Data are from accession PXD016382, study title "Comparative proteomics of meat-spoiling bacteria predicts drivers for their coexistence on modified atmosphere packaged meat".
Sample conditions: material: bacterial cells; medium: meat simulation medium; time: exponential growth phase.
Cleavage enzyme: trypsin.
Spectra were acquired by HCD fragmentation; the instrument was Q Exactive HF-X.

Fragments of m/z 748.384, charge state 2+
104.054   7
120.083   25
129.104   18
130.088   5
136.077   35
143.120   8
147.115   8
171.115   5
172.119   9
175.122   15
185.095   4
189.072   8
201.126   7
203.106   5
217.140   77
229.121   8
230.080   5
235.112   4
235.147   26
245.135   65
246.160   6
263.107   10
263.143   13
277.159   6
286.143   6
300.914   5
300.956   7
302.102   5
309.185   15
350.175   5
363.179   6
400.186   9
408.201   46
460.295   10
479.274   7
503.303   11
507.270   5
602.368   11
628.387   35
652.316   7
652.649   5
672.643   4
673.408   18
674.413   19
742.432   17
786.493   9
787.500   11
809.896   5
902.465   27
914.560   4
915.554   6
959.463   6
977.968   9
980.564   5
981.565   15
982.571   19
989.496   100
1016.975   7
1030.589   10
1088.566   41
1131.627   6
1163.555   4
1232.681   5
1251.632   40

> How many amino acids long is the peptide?
Its length is 13 residues.

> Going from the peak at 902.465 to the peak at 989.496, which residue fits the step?
With a residue mass of 87.032, serine (S) matches the gap of 87.031.

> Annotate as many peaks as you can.
175.12 [y1] | 246.16 [y2] | 460.30 [y4] | 628.39 [y6] | 742.43 [y7] | 902.47 [y8] | 989.50 [y9] | 1088.57 [y10] | 1251.63 [y11] | 245.14 [b2] | 408.20 [b3] | 507.27 [b4] | 217.14 [a2] | 479.27 [a4] | 235.15 [YV-CO internal] | 263.14 [YV internal] | 277.16 [IY internal] | 350.18 [YVS internal] | 104.05 [Imm-M] | 136.08 [Imm-Y]

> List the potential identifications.
MIYVSC(cam)NPATLAR
Estimated confidence: 99%
Alternative assignments: none
Probably mixed in: FDTTDQLAVNTIR/2 at m/z 747.40, with 263.11 [b2] | 503.30 [y4] | 602.37 [y5] | 673.41 [y6] | 786.49 [y7] | 914.56 [y8]